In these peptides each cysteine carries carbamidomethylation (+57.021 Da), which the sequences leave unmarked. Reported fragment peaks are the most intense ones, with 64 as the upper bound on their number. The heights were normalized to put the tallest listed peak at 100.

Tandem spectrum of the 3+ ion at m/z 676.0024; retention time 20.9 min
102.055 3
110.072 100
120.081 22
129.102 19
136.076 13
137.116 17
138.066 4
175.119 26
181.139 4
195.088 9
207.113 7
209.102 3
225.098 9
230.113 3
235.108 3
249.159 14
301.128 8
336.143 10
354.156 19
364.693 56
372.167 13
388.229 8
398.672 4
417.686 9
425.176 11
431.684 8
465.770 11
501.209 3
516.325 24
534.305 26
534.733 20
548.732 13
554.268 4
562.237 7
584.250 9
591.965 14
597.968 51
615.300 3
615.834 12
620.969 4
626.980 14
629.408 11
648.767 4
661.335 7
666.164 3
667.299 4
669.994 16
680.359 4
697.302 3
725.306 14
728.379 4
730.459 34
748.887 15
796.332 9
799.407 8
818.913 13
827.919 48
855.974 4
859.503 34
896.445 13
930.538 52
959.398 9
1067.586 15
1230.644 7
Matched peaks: y1+ at 175.119, y3+ at 388.229, y4+ at 516.325, y5+ at 629.408, y6+ at 730.459, y7+ at 859.503, y8+ at 930.538, y8++ at 465.770, y9+ at 1067.586, y9++ at 534.305, y10+ at 1230.644, y10++ at 615.834, y11++ at 680.359, y12++ at 748.887, y13++ at 799.407, y14++ at 827.919, y15++ at 896.445, y15+++ at 597.968, y16+++ at 626.980, b2+ at 235.108, b3+ at 372.167, b6+ at 667.299, b7+ at 796.332, b7++ at 398.672, b8+ at 959.398, b9++ at 548.732, b10++ at 584.250, b11++ at 648.767, y14-H2O++ at 818.913, b3-H2O+ at 354.156, a2+ at 207.113, p-H2O+++ at 669.994, internal HG at 195.088, internal HA at 209.102, internal SH at 225.098, internal YH at 301.128, internal GTHE at 425.176, internal EYHA at 501.209, immonium E at 102.055, immonium H at 110.072, immonium F at 120.081, immonium Y at 136.076
Rank 1: FSHGTHEYHAETIKNVR
Conf.: secure, 99%
Molecular formula: C89H132N28O27
Calculated mass: 2024.9817 Da
Precursor mass error: +1.8 ppm
Bond coverage: 15 of 16
Neutral mass: 2024.985 Da
Residues whose order the peaks leave open: N15-V16

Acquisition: Sample origin: Homo sapiens. The sample: strain: MCF-7; material: cell lysate; method: SILAC, Q Exactive; silac pair: MCF-7 vs MCF-7 control. Ion dissociation was performed by HCD.